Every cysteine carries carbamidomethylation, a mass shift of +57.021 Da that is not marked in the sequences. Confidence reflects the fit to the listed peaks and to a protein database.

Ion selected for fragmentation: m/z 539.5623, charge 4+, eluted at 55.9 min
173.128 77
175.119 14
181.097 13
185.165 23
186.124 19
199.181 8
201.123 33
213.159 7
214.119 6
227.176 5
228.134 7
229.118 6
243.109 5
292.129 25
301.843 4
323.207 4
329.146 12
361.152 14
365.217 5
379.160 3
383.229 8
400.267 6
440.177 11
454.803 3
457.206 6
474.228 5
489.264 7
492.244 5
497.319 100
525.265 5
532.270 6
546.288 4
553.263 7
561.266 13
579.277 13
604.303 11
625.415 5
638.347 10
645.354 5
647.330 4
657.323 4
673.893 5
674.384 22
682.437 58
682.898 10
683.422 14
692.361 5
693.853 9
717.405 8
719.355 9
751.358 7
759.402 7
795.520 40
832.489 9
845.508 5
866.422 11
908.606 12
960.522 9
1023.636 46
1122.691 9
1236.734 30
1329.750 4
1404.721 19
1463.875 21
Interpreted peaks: 175.12 y1, 400.27 y3, 497.32 y4, 625.42 y5, 682.44 y6, 795.52 y7, 908.61 y8, 454.80 y8^2+, 1023.64 y9, 1122.69 y10, 1236.73 y11, 682.90 y12^2+, 1463.88 y13, 832.49 y15^2+, 201.12 b2, 492.24 b4, 579.28 b5, 692.36 b6, 673.89 y12-H2O^2+, 674.38 y12-NH3^2+, 561.27 b5-H2O, 173.13 a2, 185.17 internal LV-CO, 186.12 internal GK, 199.18 internal IL-CO, 213.16 internal LV, 214.12 internal NV, 227.18 internal IL, 228.13 internal VQ, 229.12 internal DI, 243.11 internal QN, 292.13 internal YQ, 323.21 internal KPP, 329.15 internal NVD, 361.15 internal YQS-H2O, 379.16 internal YQS, 457.21 internal QNVD
Best match: TVYQSLVQNVDILGKPPKR
Assignment confidence: secure, 99%
Modifications: none | Elemental formula: C97H163N27O28 | Error: +1.9 ppm | Share of listed intensity explained: 77% | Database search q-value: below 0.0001 | Protein: assimilatory sulfite reductase (NADPH) (SMACR_00661, A0A8S8ZWQ2) | Protein positions: 726-744

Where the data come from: The sample was taken from Sordaria macrospora. The sample: strain: R19027 (wild type); genotype: wild type; genome: PRJNA391581; material: mycelium; time: 7 days; medium: BMM liquid medium; method: trypsin digestion, pH 8. Cleaved with trypsin.